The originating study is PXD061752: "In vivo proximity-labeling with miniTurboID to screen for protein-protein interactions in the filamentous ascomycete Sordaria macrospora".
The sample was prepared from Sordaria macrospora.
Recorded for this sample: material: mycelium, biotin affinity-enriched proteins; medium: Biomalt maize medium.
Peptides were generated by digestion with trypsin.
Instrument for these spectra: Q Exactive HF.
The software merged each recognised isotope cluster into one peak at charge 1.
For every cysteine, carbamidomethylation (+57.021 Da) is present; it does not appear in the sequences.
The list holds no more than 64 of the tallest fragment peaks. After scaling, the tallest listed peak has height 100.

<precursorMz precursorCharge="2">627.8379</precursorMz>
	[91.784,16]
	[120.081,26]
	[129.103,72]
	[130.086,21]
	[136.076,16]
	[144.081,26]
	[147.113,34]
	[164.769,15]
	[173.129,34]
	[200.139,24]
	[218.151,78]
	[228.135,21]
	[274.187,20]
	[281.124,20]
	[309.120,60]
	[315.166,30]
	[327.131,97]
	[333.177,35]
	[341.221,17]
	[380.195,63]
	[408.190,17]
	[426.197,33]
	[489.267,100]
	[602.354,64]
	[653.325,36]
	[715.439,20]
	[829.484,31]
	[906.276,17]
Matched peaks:
m/z 147.113: y1 +K
m/z 218.151: y2 +A
m/z 333.177: y3 +D
m/z 489.267: y5 +GV
m/z 602.354: y6 +I
m/z 715.439: y7 +L
m/z 829.484: y8 +N
m/z 327.131: b3 +[-17.0265]-QNT
m/z 426.197: b4 +V
m/z 653.325: b6 +NL
m/z 129.103: y1-H2O
m/z 130.086: y1-NH3
m/z 200.139: y2-H2O
m/z 315.166: y3-H2O
m/z 309.120: b3-H2O
m/z 408.190: b4-H2O
m/z 228.135: int NL
m/z 341.221: int NLI
Shortlist:
- [-17.0265]-QNTVNLIGVDAK | 0.99
PTMs: cyclisation to pyroglutamate on the N-terminus; Monoisotopic mass: 1253.6616 Da; Error: -0.3 ppm; Backbone bonds with an ion: 8 of 11; Species: Sordaria macrospora; Measured neutral mass: 1253.661 Da; Residues whose order the peaks leave open: Q1-T3, G8-V9